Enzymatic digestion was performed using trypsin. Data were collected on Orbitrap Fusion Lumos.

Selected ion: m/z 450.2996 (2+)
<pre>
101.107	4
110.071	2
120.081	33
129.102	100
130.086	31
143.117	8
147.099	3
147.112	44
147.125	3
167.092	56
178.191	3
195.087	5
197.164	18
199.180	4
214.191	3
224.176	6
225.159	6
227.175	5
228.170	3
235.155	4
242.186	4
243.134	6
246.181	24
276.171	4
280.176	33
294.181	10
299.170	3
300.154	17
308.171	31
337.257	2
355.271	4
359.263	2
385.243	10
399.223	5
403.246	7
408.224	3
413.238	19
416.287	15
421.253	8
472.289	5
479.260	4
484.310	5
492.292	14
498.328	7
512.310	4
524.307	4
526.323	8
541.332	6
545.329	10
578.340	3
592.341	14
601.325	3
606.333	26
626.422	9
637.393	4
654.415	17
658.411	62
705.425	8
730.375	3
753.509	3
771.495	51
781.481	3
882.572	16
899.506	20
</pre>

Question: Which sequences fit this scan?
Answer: KLLEGIVK - 99%

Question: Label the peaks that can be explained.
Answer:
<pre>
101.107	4 a1
110.071	2 ?
120.081	33 ?
129.102	100 y1-H2O
130.086	31 y1-NH3
143.117	8 ?
147.099	3 ?
147.112	44 y1
147.125	3 ?
167.092	56 ?
178.191	3 ?
195.087	5 ?
197.164	18 ?
199.180	4 ?
214.191	3 a2
224.176	6 b2-H2O
225.159	6 b2-NH3
227.175	5 ?
228.170	3 y2-H2O
235.155	4 ?
242.186	4 b2
243.134	6 ?
246.181	24 y2
276.171	4 ?
280.176	33 ?
294.181	10 ?
299.170	3 ?
300.154	17 internal LEG
308.171	31 ?
337.257	2 b3-H2O
355.271	4 b3
359.263	2 y3
385.243	10 ?
399.223	5 internal EGIV
403.246	7 ?
408.224	3 ?
413.238	19 internal LLEG
416.287	15 y4
421.253	8 ?
472.289	5 ?
479.260	4 ?
484.310	5 b4
492.292	14 ?
498.328	7 ?
512.310	4 ?
524.307	4 b5-NH3
526.323	8 ?
541.332	6 b5
545.329	10 y5
578.340	3 ?
592.341	14 ?
601.325	3 ?
606.333	26 ?
626.422	9 a6
637.393	4 b6-NH3
654.415	17 b6
658.411	62 y6
705.425	8 ?
730.375	3 ?
753.509	3 ?
771.495	51 y7
781.481	3 ?
882.572	16 ?
899.506	20 ?
</pre>

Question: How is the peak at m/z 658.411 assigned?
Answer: The signal at m/z 658.411 is annotated y6: the last 6 residues (LEGIVK), charge 1+.

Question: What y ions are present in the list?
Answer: y1, y2, y3, y4, y5, y6 and y7.